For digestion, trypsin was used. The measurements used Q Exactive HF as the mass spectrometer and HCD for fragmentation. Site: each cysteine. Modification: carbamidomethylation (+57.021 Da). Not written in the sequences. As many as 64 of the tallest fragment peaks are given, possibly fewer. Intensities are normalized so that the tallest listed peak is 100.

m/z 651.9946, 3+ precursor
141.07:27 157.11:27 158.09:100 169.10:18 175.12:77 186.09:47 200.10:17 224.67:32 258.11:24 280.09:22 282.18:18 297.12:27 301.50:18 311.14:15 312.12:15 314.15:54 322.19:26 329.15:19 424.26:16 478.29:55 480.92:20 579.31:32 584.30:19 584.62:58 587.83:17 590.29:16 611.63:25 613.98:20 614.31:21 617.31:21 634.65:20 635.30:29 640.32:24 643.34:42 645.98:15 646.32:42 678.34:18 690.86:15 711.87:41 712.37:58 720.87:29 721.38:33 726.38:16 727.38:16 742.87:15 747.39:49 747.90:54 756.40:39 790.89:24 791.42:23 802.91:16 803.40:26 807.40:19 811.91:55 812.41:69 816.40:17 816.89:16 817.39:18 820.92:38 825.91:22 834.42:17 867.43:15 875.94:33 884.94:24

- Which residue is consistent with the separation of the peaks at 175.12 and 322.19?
  The gap is 147.07, which matches phenylalanine (F), residue mass 147.07.

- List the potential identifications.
  NAQEAHEAIRPSGDRFR (confident)

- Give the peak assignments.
  * 157.11 = y1-H2O
* 158.09 = a2
* 175.12 = y1
* 186.09 = b2
* 200.10 = internal AQ
* 258.11 = internal QE
* 297.12 = b3-NH3
* 311.14 = internal AQE-H2O
* 314.15 = b3
* 322.19 = y2
* 329.15 = internal AQE
* 478.29 = y3
* 579.31 = y10-NH3(2+)
* 587.83 = y10(2+)
* 613.98 = y16(3+)
* 643.34 = y11-H2O(2+)
* 645.98 = parent-H2O(3+)
* 646.32 = parent-NH3(3+)
* 711.87 = y12-H2O(2+)
* 712.37 = y12-NH3(2+)
* 720.87 = y12(2+)
* 721.38 = y12(2+) 13C
* 747.39 = y13-H2O(2+)
* 747.90 = y13-NH3(2+)
* 756.40 = y13(2+)
* 811.91 = y14-H2O(2+)
* 812.41 = y14-NH3(2+)
* 816.40 = y7-H2O
* 816.89 = b15(2+)
* 817.39 = y7-NH3
* 820.92 = y14(2+)
* 834.42 = y7
* 875.94 = y15-H2O(2+)
* 884.94 = y15(2+)